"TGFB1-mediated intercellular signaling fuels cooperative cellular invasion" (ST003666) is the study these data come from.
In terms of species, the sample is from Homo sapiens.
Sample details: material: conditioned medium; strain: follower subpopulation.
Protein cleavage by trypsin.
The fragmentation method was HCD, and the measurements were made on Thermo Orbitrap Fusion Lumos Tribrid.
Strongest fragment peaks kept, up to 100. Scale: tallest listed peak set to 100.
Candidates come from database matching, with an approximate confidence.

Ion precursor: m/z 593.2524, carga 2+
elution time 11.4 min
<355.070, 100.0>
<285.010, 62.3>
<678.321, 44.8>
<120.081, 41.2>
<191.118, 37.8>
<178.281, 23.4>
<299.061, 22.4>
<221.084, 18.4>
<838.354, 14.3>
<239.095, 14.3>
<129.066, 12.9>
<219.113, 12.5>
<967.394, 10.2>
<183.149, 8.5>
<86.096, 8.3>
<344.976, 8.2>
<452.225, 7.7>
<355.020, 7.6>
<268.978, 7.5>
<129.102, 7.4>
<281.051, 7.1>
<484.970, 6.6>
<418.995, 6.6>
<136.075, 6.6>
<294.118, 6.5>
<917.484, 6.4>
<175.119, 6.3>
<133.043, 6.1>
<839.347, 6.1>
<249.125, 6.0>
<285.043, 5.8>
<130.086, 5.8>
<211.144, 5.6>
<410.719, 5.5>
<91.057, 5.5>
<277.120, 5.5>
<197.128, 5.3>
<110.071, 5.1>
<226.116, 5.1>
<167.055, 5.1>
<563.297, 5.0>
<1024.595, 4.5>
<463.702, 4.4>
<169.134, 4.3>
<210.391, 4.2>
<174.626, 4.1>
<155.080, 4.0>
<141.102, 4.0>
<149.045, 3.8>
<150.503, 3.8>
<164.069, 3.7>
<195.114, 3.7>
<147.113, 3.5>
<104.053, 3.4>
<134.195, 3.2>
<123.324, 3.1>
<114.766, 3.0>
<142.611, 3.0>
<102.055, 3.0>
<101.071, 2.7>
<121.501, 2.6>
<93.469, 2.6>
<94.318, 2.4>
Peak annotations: Imm-E at 102.055; Imm-F at 120.081; Imm-C(cam) at 133.043; Imm-Y at 136.075; y1 at 175.119; a2 at 191.118; b2 at 219.113; y3 at 452.225; y5 at 678.321; y6 at 838.354; y7 at 967.394
Top candidate: AFEC[Carbamidomethyl]PENYR 0.98
Calculated mass: 1184.4921 Da
Explained intensity: 28%
Cleavages seen: 5 of 8
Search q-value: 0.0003
Residues whose order the peaks leave open: A1-F2, P5-E6, N7-Y8